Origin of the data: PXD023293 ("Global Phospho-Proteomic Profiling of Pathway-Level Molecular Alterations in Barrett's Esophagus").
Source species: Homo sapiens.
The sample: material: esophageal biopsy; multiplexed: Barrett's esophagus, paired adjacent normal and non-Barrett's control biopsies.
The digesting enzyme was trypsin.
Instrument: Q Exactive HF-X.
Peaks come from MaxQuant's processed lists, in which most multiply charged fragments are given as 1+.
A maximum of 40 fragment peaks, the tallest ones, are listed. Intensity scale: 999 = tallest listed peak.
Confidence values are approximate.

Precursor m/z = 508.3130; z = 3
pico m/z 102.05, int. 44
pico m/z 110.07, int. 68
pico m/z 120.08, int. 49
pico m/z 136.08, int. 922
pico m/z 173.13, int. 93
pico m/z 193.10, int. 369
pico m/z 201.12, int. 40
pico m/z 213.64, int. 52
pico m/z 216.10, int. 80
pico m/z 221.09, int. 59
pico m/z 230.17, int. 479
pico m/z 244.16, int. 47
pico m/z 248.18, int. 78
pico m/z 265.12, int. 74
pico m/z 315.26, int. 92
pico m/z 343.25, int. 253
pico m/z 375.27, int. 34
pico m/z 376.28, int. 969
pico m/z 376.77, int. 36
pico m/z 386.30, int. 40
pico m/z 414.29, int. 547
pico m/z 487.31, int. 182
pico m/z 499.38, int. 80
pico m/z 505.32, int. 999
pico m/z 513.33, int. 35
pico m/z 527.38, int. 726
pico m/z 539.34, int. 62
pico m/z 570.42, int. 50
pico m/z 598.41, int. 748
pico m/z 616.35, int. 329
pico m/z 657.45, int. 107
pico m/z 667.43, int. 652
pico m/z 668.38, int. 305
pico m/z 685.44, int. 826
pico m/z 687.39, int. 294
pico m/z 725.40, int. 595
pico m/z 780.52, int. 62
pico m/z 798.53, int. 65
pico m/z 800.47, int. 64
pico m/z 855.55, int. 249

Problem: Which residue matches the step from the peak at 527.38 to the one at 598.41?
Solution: Peak-to-peak difference 71.03; matches alanine (A), residue mass 71.04.

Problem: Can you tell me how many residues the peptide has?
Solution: Number of residues: 10.

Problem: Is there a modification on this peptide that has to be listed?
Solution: Yes. The peptide carries the following: a TMT 6/10/11-plex tag on the N-terminus and a TMT 6/10/11-plex tag on K10.

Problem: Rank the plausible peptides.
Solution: (+229.16)-LALASLGYEK(+229.16)
Certainty: 0.99

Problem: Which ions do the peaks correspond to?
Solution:
mz,ion
376.28,y1
505.32,y2
668.38,y3
725.40,y4
343.25,b1
414.29,b2
527.38,b3
598.41,b4
685.44,b5
798.53,b6
855.55,b7
487.31,y2-H2O
244.16,y2-H2O^2
667.43,b5-H2O
780.52,b6-H2O
315.26,a1
386.30,a2
499.38,a3
570.42,a4
657.45,a5
173.13,int SL-CO
193.10,int GY-CO
201.12,int SL
221.09,int GY
102.05,immonium E
136.08,immonium Y
230.17,intact tag

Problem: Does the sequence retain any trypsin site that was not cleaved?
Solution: No, none.

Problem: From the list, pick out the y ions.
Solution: y1, y2, y3 and y4.

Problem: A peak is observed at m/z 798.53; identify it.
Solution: It is b6 at m/z 798.53: the first 6 residues (LALASL), charge 1+.

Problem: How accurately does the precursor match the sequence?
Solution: From the calculated m/z, 508.3130, an error of 0.0 ppm follows.